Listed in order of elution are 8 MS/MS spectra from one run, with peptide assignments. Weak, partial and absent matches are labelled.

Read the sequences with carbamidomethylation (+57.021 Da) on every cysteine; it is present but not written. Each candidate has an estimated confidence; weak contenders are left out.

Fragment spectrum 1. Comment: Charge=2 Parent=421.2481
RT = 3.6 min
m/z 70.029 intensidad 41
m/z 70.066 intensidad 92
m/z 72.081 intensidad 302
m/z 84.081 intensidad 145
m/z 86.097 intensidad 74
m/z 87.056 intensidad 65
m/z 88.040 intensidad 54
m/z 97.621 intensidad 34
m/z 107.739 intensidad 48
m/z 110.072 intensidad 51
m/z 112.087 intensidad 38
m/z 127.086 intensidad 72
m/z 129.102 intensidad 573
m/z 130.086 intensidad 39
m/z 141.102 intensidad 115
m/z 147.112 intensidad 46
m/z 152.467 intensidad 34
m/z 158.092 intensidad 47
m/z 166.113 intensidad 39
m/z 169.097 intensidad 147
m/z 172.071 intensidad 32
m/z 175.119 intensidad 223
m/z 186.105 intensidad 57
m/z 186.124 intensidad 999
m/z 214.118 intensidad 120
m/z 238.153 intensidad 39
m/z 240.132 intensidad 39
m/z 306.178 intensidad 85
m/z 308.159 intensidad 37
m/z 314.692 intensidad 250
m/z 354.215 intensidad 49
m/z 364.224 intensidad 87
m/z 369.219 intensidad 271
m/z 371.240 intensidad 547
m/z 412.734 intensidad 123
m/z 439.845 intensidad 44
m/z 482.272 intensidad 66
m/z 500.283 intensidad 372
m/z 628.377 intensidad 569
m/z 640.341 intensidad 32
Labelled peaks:
- 175.119: y1
- 371.240: y3
- 500.283: y4
- 628.377: y5
- 314.692: y5(2+)
- 364.224: y6(2+)
- 214.118: b2
- 158.092: y1-NH3
- 354.215: y3-NH3
- 482.272: y4-H2O
- 306.178: y5-NH3(2+)
- 87.056: a1
- 186.124: a2
- 412.734: prec-NH3(2+)
- 70.066: imm P
- 72.081: imm V
- 84.081: imm K-NH3
- 112.087: imm R-NH3
What it could be: {"NVKEPVR": 0.99}
Calculated monoisotopic mass: 840.4818 Da; Protein: PABS domain-containing protein (ASPBRDRAFT_194500, A0A1L9UP84); Location: 252-258

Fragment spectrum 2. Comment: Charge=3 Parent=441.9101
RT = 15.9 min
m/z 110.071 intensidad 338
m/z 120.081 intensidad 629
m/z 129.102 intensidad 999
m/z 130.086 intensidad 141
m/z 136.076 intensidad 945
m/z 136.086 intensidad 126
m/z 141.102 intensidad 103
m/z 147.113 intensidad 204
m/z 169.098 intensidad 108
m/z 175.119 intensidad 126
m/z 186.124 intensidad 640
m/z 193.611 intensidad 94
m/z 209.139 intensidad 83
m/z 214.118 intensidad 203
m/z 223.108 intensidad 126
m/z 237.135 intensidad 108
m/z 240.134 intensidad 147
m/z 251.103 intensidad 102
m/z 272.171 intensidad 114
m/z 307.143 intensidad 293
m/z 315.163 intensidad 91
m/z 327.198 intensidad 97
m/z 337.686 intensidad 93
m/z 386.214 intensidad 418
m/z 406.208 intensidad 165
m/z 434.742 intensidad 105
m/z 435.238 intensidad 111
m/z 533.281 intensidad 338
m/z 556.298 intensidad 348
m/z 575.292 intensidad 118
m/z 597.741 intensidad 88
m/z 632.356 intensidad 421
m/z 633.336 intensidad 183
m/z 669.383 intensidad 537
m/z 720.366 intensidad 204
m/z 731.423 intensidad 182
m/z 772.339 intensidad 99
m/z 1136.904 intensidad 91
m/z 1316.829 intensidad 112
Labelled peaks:
- 175.119: y1
- 386.214: y4
- 193.611: y4(2+)
- 533.281: y5
- 632.356: y6
- 731.423: y7
- 434.742: y8(2+)
- 240.134: b2-H2O
- 169.098: b3-H2O(2+)
- 575.292: b5-H2O
- 337.686: b6-H2O(2+)
- 327.198: a3
- 435.238: internal PTHV
- 110.071: imm H
- 120.081: imm F
What it could be: {"EKPTHVVFPGGR": 0.99}
Calculated monoisotopic mass: 1322.7095 Da; Protein: Uncharacterized protein (ASPBRDRAFT_25073, A0A1L9V0E2); Location: 80-91

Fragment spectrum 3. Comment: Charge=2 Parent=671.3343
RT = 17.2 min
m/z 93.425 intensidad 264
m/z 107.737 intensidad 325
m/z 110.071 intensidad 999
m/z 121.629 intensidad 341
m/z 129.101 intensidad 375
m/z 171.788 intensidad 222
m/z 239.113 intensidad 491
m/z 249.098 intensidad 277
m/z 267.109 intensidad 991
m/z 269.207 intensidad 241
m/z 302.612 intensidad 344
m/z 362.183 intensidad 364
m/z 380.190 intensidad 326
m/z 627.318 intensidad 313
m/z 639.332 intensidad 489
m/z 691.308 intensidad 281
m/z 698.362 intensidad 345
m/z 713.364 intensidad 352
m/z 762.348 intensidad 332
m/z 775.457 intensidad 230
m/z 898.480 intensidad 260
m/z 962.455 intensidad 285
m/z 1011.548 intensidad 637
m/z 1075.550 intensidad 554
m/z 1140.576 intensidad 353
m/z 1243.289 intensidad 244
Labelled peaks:
- 691.308: y6
- 762.348: y7
- 962.455: y9
- 1075.550: y10
- 267.109: b2
- 380.190: b3
- 627.318: y6-CH4SO
- 1011.548: y10-CH4SO
- 249.098: b2-H2O
- 362.183: b3-H2O
- 239.113: a2
- 639.332: prec-CH4SO(2+)
- 110.071: imm H
What it could be: {"HELSIAPAM(ox)NSR": 0.90}
Calculated monoisotopic mass: 1340.6507 Da; Protein: Protein kinase domain-containing protein (ASPBRDRAFT_198794, A0A1L9UC55); Location: 350-361

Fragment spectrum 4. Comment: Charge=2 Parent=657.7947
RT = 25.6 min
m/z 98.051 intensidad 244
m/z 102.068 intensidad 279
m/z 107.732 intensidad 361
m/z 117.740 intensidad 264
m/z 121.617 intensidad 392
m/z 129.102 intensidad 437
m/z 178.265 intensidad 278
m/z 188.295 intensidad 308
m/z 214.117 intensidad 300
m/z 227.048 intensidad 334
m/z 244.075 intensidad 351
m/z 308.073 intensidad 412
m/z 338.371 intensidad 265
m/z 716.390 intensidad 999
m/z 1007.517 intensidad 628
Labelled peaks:
- 716.390: y6
- 1007.517: y8
- 308.073: b2
- 244.075: b2-CH4SO
What it could be: {"CM(ox)YQPLTTER": 0.60}

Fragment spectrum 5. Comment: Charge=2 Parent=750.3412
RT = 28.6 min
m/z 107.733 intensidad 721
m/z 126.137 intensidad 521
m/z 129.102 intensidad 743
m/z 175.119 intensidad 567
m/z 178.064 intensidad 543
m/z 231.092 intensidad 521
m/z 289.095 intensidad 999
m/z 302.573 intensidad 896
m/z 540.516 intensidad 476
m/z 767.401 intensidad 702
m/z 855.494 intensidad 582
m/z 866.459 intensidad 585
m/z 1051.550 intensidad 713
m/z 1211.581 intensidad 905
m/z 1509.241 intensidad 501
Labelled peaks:
- 175.119: y1
- 767.401: y6
- 866.459: y7
- 1051.550: y9
- 1211.581: y10
- 289.095: b2
What it could be: {"CQCGQVTYQLSR": 0.90}
Calculated monoisotopic mass: 1498.6657 Da; Protein: CENP-V/GFA domain-containing protein (ASPBRDRAFT_51451, A0A1L9UVM2); Location: 56-67

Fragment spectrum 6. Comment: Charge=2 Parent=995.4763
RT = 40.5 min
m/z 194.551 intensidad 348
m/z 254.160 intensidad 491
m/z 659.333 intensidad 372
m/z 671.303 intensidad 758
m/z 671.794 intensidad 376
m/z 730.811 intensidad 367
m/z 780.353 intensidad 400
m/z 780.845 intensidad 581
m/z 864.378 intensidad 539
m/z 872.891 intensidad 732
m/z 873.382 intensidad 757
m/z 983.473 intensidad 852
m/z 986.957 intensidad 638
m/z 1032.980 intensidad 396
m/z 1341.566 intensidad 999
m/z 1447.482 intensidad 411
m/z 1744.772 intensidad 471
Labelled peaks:
- 254.160: b2
- 983.473: b9
- 1341.566: b12
- 671.303: b12(2+)
- 780.353: b14(2+)
- 1744.772: b16
- 872.891: b16(2+)
- 864.378: b16-NH3(2+)
- 986.957: prec-NH3(2+)
What it could be: {"RPGQINAMDNEDFANAVK": 0.90}
Calculated monoisotopic mass: 1988.9374 Da; Protein: Isochorismatase-like domain-containing protein (ASPBRDRAFT_66469, A0A1L9UFA3); Location: 84-101

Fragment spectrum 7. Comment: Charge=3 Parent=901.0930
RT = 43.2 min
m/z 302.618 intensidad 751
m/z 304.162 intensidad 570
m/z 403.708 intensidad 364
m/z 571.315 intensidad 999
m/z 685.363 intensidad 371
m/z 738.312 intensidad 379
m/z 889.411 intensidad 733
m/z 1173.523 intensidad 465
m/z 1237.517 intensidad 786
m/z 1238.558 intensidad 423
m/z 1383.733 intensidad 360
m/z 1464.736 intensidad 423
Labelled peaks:
- 304.162: y2
- 571.315: y5
- 685.363: y6
- 889.411: y8
- 1237.517: y11
- 1464.736: b13
- 1173.523: y21-NH3(2+)
What it could be: {"LKPEEYQGGTFTISNM(ox)GM(ox)NPAVER": 0.60}

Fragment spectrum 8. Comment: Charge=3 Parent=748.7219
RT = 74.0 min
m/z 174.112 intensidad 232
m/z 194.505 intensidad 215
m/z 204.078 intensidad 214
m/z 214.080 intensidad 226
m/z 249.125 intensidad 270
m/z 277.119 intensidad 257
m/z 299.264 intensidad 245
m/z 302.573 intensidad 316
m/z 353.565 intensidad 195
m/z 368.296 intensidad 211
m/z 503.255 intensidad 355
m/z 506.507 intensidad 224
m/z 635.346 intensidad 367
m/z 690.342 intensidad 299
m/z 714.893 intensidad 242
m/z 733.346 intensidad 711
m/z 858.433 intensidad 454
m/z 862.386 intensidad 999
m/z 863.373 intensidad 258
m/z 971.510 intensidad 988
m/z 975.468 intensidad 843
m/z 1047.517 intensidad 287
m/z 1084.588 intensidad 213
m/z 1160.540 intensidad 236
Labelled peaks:
- 503.255: y5
- 733.346: y7
- 862.386: y8
- 975.468: y9
- 1160.540: y11
- 277.119: b2
- 690.342: b6
- 858.433: b8
- 971.510: b9
- 1084.588: b10
- 635.346: b12(2+)
- 249.125: a2
What it could be: {"FEGDKLPAILNAIETENGGQK": 0.90}
Calculated monoisotopic mass: 2243.1434 Da; Protein: ATP synthase subunit beta (ASPBRDRAFT_228390, A0A1L9UZR1); Location: 62-82

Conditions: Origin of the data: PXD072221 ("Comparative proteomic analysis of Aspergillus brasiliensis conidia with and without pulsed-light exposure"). Sample source (organism): Aspergillus brasiliensis CBS 101740. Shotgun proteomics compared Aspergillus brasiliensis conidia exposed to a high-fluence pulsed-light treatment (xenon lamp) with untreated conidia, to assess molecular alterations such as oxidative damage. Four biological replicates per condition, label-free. Sample details: strain: CBS 101740; material: conidia; treatment: pulsed light; dose: 1.24 J/cm2. The sample was digested using trypsin. Measurements were performed with Q Exactive HF as the instrument.